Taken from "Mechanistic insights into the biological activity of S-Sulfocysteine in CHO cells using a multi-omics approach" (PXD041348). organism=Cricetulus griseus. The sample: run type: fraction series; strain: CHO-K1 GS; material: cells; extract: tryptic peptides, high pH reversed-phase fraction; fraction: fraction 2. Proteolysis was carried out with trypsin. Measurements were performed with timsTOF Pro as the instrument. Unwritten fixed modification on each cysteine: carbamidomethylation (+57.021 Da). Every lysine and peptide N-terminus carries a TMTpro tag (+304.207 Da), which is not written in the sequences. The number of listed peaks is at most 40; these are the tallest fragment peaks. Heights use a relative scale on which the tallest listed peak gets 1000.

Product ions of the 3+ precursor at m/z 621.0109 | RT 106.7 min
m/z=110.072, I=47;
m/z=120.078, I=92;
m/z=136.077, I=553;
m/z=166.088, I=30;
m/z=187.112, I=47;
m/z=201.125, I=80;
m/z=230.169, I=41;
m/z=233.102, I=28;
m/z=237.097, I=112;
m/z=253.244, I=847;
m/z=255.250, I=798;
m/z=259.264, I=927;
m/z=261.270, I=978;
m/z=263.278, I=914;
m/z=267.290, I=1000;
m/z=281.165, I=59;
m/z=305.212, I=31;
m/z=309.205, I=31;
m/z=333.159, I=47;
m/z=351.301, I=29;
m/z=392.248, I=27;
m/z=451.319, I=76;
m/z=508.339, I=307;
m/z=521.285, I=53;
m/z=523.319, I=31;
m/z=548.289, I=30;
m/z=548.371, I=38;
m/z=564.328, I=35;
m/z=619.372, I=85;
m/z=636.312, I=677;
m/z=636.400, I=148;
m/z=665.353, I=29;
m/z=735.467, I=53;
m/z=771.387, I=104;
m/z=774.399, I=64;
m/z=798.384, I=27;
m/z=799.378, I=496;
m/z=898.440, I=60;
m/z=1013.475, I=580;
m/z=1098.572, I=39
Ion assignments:
451.32 y1 +K
508.34 y2 +G
636.40 y3 +Q
735.47 y4 +V
392.25 b1 +S
521.29 b2 +E
636.31 b3 +D
799.38 b4 +Y
898.44 b5 +V
1013.48 b6 +D
619.37 y3-NH3
523.32 y7-NH3++
771.39 a4
136.08 Y immonium
305.21 intact tag
Likeliest peptide: SEDYVDIVQGK, probability 0.99
Chemical formula: C70[13C]14H135N15[15N]4O27
Explained intensity: 34%
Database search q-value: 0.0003
Order not fixed by the main ion series: none